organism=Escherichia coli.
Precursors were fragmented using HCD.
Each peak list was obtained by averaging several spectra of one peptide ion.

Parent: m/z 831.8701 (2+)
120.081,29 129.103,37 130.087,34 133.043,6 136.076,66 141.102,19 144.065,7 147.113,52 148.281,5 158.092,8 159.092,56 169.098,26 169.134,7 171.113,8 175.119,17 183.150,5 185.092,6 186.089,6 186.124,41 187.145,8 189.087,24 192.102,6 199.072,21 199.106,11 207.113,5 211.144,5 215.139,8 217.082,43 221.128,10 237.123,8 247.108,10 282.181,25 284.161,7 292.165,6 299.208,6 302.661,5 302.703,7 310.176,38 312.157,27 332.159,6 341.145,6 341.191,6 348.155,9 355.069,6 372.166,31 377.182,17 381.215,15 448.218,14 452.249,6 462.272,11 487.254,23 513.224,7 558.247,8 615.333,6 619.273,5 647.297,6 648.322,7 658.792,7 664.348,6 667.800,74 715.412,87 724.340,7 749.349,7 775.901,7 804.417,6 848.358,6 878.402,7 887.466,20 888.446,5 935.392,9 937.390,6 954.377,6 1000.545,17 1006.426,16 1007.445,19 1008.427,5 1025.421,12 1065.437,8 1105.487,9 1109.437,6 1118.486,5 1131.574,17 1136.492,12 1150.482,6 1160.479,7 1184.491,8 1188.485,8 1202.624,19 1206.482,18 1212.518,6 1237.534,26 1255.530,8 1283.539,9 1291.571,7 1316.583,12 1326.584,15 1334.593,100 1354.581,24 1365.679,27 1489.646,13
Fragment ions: {"y(1)": 147.113, "y(5)": 487.254, "y(6)": 647.297, "y(8)": 848.358, "y(9)": 935.392, "y(10)": 1006.426, "y(11)": 1105.487, "y(12)": 1291.571, "b(2)": 186.089, "b(3)": 372.166, "b(4)": 558.247, "y(1)-H2O": 129.103, "y(1)-NH3": 130.087, "b(11)-H2O": 1255.530, "a(2)": 158.092, "imm. C(cam)": 133.043, "imm. W": 159.092, "y(10) M+1": 1007.445}
Proposed peptide: NAWWVASSNC[Carbamidomethyl]PGDAK
Match probability: 0.99
Modified residues: carbamidomethylation on C10
Formula: C72H103N21O23S
Bonds covered: 9 of 14
Protein's organism: Escherichia coli